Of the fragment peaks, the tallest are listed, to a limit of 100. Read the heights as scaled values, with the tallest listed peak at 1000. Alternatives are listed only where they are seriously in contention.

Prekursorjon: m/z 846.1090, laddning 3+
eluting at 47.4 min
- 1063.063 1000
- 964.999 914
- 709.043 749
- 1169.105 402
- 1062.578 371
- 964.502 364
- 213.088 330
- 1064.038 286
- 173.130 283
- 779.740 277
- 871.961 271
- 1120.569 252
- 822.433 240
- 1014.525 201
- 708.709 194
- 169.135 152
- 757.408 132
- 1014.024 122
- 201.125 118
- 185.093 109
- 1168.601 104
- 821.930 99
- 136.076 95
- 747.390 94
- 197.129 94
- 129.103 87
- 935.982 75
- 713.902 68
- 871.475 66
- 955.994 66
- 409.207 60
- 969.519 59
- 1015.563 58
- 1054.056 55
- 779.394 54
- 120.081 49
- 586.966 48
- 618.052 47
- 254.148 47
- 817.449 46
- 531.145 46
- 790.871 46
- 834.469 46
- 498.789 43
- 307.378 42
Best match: SLPDPVGEVESMWLRPNGLQVGR [90%]
Elemental formula: C111H178N32O34S | Error: +5.8 ppm | Explained intensity: 21% | Source protein: Gamma-glutamyl phosphate reductase (proA, A0A1M6FHS5) | Position in protein: 92-114 | Neutral mass: 2535.305 Da | Peptide ends: one end was not made by the enzyme | Residues the ladder does not order: S1-L2, P3-P5, M12-L14, R15-R23
Annotation: 173.13 (a2), 201.13 (b2), 498.79 (y9^2+), 713.90 (y12^2+), 757.41 (y13^2+), 821.93 (y14^2+), 871.48 (y15^2+), 935.98 (y16^2+), 955.99 (y17-NH3^2+), 964.50 (y17^2+), 1014.02 (y18^2+), 1014.53 (y18^2+ isotope), 1054.06 (y19-NH3^2+), 1168.60 (y21^2+)

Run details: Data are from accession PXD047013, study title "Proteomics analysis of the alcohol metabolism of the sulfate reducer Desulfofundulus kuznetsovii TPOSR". The sample analysed here came from Desulfofundulus sp. TPOSR. Experimental condition: strain: TPOSR (DSM 110707); genome: GCF_011393055.1; material: cells; treatment: lactate (20 mM) as electron donor; time: mid-exponential phase. Cleaved with trypsin. Instrument: Orbitrap Exploris 480 (fragmentation by HCD).